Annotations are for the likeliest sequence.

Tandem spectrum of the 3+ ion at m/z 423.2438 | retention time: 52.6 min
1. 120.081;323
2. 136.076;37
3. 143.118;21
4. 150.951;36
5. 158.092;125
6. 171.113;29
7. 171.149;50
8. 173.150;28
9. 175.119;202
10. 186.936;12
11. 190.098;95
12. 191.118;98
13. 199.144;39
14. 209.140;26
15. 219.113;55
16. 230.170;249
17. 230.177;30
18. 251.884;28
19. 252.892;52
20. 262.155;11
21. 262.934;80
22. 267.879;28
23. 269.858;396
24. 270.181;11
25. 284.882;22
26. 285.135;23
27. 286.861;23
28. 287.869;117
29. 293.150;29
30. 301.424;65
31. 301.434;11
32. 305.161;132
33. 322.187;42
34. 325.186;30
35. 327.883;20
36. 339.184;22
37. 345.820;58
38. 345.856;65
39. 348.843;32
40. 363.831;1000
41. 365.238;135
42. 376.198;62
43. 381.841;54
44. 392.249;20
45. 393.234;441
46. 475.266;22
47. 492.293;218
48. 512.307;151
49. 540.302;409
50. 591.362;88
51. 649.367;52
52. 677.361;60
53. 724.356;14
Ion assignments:
175.119 y1
322.187 y2
492.293 y4
591.362 y5
393.234 b1
540.302 b2
677.361 b3
339.184 b3++
158.092 y1-NH3
305.161 y2-NH3
376.198 y3-NH3
475.266 y4-NH3
365.238 a1
512.307 a2
649.367 a3
143.118 internal-VA-CO
171.113 internal-VA
171.149 internal-VV-CO
191.118 internal-AF-CO
199.144 internal-VV
219.113 internal-AF
270.181 internal-VVA
285.135 internal-FH
120.081 immonium F
136.076 immonium Y
230.170 intact tag
Candidate: [+229.1629]-YFHVVAFR, probability 0.99
Backbone bonds with an ion: 6 of 7
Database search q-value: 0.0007
Source protein: PiggyBac transposable element-derived protein 5 (Pgbd5, D3YZI9)
Species: Mus musculus

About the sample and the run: In terms of species, the sample is from Mus musculus. Experimental condition: run type: fraction series; material: hippocampus; time: 12 months of age; extract: RIPA-insoluble fraction (8 M urea, 2% SDS); tmt mix: wild type and N40K transgenic; fraction: 33. The peptides come from proteins digested with trypsin. Instrument: Q Exactive HF, HCD.